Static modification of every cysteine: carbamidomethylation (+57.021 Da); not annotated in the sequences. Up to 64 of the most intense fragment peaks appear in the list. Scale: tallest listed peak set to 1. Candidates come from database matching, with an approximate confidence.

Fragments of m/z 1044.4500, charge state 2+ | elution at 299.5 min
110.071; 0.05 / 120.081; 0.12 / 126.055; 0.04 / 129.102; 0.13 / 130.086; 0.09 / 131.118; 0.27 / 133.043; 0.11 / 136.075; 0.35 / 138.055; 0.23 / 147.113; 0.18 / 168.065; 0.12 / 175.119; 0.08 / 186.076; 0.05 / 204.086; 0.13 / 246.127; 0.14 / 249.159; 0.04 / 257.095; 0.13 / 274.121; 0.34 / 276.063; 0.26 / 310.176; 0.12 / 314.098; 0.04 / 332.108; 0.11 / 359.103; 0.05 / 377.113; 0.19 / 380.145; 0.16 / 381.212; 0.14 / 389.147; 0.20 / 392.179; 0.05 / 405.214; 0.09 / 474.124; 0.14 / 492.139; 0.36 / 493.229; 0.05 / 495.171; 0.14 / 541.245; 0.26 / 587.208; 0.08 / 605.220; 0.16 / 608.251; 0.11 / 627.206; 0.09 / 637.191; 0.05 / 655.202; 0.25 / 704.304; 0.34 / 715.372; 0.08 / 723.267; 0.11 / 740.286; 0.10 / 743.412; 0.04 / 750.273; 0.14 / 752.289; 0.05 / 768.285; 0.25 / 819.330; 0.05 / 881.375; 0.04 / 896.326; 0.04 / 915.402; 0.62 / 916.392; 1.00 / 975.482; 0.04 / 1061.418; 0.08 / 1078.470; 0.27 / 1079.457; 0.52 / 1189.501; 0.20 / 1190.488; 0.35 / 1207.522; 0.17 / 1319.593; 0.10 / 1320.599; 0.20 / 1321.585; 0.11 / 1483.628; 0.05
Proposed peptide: ICDTDYIQYPN[Deamidated]YCSFK
Conf.: 70%
Runners-up: ICDTDYIQYPNYCSFK selected as M+1 [20%]
The extra dalton could be deamidation or an isotope peak.
Peak annotations (best match):
147.113 y1
381.212 y3
541.245 y4
704.304 y5
819.330 y6
916.392 y7
1079.457 y8
1207.522 y9
1320.599 y10
1483.628 y11
274.121 b2
389.147 b3
605.220 b5
768.285 b6
881.375 b7
129.102 y1-H2O
130.086 y1-NH3
1189.501 y9-H2O
1190.488 y9-NH3
587.208 b5-H2O
750.273 b6-H2O
246.127 a2
740.286 a6
276.063 int(CD)
314.098 int(DTD-H2O)
332.108 int(DTD)
359.103 int(CDT-H2O)
377.113 int(CDT)
380.145 int(TDY)
392.179 int(DYI)
405.214 int(YIQ)
492.139 int(CDTD)
493.229 int(TDYI)
495.171 int(DTDY)
120.081 imm(F)
133.043 imm(C(cam))
136.075 imm(Y)

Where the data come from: Organism: Homo sapiens. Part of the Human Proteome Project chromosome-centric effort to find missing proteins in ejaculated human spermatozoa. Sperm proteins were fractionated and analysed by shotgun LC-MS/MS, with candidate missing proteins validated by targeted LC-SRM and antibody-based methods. Sample details: material: ejaculated spermatozoa. The peptides result from digestion with trypsin. Peptides were fragmented with HCD.